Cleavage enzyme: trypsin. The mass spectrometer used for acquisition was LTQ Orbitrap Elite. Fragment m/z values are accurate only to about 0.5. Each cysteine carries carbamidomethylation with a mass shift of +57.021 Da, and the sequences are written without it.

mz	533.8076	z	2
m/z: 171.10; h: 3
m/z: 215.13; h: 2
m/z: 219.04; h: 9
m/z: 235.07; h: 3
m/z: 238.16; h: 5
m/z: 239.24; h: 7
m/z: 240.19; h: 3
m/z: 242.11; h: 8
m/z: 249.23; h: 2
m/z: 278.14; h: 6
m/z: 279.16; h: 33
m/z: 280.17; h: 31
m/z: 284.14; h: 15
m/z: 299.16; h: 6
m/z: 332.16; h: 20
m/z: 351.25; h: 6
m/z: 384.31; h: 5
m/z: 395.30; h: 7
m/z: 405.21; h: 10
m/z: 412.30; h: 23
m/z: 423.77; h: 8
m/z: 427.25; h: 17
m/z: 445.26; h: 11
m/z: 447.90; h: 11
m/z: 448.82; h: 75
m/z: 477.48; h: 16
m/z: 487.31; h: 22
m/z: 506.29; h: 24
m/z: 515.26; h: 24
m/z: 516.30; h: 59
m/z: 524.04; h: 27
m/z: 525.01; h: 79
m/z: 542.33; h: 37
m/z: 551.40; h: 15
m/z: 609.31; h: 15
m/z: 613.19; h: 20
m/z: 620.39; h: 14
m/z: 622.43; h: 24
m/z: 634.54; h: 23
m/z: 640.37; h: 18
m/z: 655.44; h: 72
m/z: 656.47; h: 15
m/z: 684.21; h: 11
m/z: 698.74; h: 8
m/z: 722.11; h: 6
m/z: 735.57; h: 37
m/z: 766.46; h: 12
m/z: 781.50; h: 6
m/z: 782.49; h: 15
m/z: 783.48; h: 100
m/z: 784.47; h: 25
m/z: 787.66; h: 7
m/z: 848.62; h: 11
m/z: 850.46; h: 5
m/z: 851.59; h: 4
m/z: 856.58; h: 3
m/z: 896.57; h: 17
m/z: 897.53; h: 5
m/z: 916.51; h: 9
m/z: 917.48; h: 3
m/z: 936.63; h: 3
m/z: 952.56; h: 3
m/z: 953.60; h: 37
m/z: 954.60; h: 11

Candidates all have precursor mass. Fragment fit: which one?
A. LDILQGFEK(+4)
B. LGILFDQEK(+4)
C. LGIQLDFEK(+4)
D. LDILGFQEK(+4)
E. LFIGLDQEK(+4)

C, i.e. LGIQLDFEK(+4).

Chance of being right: 99%
Fragment matches: 783.48 -> y6, 525.01 -> precursor-H2O²⁺, 448.82 -> y7²⁺, 655.44 -> y5, 953.60 -> y8, 542.33 -> y4, 784.47 -> y6 M+1, 622.43 -> b6-H2O, 412.30 -> b4, 640.37 -> b6, 896.57 -> y7, 427.25 -> y3, 477.48 -> y8²⁺, 656.47 -> y5 M+1, 284.14 -> b3, 766.46 -> y6-NH3, 954.60 -> y8 M+1, 916.51 -> b8, 395.30 -> b4-NH3, 897.53 -> y7 M+1, 384.31 -> a4, 917.48 -> b8 M+1, 936.63 -> y8-NH3, 171.10 -> b2